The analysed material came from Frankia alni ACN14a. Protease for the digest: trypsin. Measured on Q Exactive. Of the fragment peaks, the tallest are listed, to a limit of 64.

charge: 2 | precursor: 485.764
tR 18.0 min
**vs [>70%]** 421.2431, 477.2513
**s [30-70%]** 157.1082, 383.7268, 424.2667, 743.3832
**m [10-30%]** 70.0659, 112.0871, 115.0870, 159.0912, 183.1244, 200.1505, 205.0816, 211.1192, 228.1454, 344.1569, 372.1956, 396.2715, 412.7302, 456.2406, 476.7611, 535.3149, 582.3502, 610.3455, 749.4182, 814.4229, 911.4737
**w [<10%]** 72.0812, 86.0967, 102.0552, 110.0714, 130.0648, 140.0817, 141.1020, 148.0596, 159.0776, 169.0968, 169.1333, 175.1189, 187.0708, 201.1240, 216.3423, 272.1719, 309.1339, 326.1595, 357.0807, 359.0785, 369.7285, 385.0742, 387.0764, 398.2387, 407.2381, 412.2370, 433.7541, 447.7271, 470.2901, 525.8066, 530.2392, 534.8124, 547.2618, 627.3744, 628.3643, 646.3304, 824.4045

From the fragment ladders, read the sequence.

The precursor m/z of 485.764 at charge 2+ translates to a neutral mass of 969.513 Da.

y-ion series, C-terminus onward, starting at 19.018 (water plus a proton):
y1 148.0596: +129.0418 = E
y2 205.0816: +57.0220 = G
y4 547.2618: +342.1802 = possibly R + W
y5 646.3304: +99.0686 = V
y6 743.3832: +97.0528 = P
y7 814.4229: +71.0397 = A
From the last y ion to the whole peptide (MH+): 156.10 = R

b series | from N-terminus | start H+ (1.007):
b2 228.1454: +227.1381 = possibly A + R, or L/I + N, or Q + V
b4 424.2667: +196.1213 = possibly P + V
b5 610.3455: +186.0788 = W
Spacing between the final b ion and MH+ minus water: 342.16 = possibly R + W

Across the two ladders, b 610.3455 to the complement of y 205.0816: 156.10 = R

Sequence matched: RAPVWRGE (theoretical mass 969.514 Da).

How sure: 99%
Fragment ions: 70.07 [P immonium], 72.08 [V immonium], 102.06 [E immonium], 112.09 [R-NH3 immonium], 141.10 [int(AP-CO)], 148.06 [y1], 159.09 [W immonium], 169.10 [int(AP)], 187.07 [y2-H2O], 200.15 [a2], 205.08 [y2], 211.12 [b2-NH3], 228.15 [b2], 344.16 [y3-NH3], 372.20 [y6 2+], 383.73 [b6 2+], 396.27 [a4], 407.24 [b4-NH3], 412.24 [b7 2+], 424.27 [b4], 476.76 [prec-H2O 2+], 477.25 [prec-NH3 2+], 530.24 [y4-NH3], 547.26 [y4], 582.35 [a5], 610.35 [b5], 646.33 [y5], 743.38 [y6], 749.42 [b6-NH3], 814.42 [y7]